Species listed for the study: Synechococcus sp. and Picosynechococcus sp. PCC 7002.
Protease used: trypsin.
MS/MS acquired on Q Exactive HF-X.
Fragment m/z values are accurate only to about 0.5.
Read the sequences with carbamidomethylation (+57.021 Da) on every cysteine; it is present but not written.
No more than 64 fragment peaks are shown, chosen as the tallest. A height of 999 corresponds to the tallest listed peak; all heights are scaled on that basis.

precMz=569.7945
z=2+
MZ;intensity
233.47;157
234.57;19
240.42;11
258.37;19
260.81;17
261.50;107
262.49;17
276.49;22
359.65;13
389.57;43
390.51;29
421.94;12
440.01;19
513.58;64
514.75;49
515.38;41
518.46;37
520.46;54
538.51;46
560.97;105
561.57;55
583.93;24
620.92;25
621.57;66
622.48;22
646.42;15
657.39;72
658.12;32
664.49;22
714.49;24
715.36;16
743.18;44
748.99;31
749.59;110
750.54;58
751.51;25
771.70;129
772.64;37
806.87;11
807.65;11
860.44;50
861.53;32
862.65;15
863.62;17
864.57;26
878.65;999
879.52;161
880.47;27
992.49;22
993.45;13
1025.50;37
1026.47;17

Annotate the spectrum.
y3+ = 389.57; y4+ = 520.46; y5+ = 621.57; y6+ = 749.59; y7+ = 878.65; y8++ = 513.58; b4+ = 518.46; b6+ = 750.54; b7+ = 863.62; a2+ = 233.47; prec-H2O++ = 560.97; y5+ 13C = 622.48; b6+ 13C = 751.51; y7+ 13C = 879.52

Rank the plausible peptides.
LFEQTMLEK, probability 99%

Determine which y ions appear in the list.
y3, y4, y5, y6, y7 and y8.

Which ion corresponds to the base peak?
Peak m/z 878.65 -> y7+: the last 7 residues (EQTMLEK), charge 1+.

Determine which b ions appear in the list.
b4, b6 and b7.